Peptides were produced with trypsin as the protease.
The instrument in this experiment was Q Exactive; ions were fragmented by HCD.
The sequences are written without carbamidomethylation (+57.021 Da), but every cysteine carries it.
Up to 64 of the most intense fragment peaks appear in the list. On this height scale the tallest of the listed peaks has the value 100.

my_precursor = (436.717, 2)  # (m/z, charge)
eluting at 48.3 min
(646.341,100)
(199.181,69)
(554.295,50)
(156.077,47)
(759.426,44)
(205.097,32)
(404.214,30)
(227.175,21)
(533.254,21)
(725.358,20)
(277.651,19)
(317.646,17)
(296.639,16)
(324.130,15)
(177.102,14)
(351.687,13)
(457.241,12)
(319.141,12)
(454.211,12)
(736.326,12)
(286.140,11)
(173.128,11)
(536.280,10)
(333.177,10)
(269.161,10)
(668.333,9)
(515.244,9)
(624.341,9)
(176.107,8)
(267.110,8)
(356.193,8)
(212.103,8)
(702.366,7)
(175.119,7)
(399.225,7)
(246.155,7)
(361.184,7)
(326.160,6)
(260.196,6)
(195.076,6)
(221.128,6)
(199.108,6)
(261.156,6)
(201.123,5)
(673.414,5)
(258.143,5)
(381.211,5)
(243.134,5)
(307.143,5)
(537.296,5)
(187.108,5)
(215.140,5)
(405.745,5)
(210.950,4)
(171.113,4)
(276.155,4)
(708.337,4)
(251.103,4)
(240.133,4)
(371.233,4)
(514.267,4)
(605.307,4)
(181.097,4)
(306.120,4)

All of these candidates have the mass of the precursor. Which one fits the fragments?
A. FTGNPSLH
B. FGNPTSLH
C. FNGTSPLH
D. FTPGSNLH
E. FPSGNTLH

It is B, FGNPTSLH.

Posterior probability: 99%
Peaks accounted for: 156.077 = y1 | 177.102 = a2 | 205.097 = b2 | 269.161 = y2 | 277.651 = y5^2 | 286.140 = int(PTS) | 319.141 = b3 | 326.160 = y6-NH3^2 | 356.193 = y3 | 399.225 = int(PTSL) | 457.241 = y4 | 536.280 = y5-H2O | 554.295 = y5 | 668.333 = y6 | 708.337 = y7-NH3 | 725.358 = y7